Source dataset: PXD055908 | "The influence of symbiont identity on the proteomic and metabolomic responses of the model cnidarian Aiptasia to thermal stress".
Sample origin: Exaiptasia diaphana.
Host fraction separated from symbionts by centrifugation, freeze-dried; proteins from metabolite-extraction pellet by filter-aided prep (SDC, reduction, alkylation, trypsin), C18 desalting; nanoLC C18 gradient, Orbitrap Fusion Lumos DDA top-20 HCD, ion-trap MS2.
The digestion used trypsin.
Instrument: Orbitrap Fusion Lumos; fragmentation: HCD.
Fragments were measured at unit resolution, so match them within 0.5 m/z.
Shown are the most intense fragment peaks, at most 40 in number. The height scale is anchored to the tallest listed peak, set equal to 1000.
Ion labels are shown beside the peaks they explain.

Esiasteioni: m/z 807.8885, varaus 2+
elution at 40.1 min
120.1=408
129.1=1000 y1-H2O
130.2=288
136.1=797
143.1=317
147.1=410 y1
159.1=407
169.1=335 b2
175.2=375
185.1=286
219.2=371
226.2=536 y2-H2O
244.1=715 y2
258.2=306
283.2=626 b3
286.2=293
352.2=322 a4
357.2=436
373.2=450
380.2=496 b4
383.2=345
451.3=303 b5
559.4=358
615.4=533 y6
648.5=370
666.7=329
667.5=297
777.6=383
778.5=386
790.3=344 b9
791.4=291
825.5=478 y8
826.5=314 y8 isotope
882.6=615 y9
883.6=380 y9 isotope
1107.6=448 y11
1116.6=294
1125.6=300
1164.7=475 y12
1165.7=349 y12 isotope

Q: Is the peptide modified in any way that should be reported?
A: Yes. Mods: cyclisation to pyroglutamate on the N-terminus and carbamidomethylation on C14.

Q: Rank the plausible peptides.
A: (pyro)-QGNPAGPQGPLGPC(cam)GPK, probability 0.99

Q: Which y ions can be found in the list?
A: y1, y2, y6, y8, y9, y11 and y12.